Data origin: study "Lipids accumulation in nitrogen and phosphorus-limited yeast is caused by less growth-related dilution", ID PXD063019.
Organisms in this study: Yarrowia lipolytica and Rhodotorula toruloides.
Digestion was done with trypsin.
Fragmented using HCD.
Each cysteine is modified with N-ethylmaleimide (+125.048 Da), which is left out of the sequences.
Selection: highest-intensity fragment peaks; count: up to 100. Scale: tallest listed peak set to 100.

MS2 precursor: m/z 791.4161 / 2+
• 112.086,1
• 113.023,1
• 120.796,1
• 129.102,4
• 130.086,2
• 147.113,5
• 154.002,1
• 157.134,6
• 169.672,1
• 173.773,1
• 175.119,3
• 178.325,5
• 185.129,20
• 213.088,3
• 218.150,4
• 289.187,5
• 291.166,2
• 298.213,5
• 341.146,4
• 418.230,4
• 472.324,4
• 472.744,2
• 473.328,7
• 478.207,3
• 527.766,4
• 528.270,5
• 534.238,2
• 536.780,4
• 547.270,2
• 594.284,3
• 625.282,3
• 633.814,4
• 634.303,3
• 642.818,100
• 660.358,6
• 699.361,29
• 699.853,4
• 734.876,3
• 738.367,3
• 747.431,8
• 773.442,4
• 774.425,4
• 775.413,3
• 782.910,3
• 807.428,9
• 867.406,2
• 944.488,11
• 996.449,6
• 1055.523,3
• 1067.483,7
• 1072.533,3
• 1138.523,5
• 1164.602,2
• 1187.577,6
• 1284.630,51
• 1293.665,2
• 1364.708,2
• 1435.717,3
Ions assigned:
y1+ 147.113
y2+ 218.150
y3+ 289.187
y4+ 418.230
y5+ 547.270
y6+ 660.358
y7+ 807.428
y8+ 944.488
y8++ 472.744
y9+ 1072.533
y9++ 536.780
y10+ 1187.577
y10++ 594.284
y11+ 1284.630
y11++ 642.818
y12++ 699.361
y13++ 734.876
b2+ 185.129
b3+ 298.213
b7+ 775.413
b10+ 1164.602
b11+ 1293.665
b12+ 1364.708
b13+ 1435.717
y1-H2O+ 129.102
y1-NH3+ 130.086
y9-NH3+ 1055.523
y9-H2O++ 527.766
y9-NH3++ 528.270
y11-H2O++ 633.814
y11-NH3++ 634.303
a2+ 157.134
prec-NH3++ 782.910
internal PD 213.088
internal PDQ 341.146
internal PDQH 478.207
Likeliest peptide: LALPDQHFLEEAAK
Assignment confidence: 0.99
Elemental formula: C72H112N18O22; Share of listed intensity explained: 81%; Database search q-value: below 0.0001; Order taken from the database: none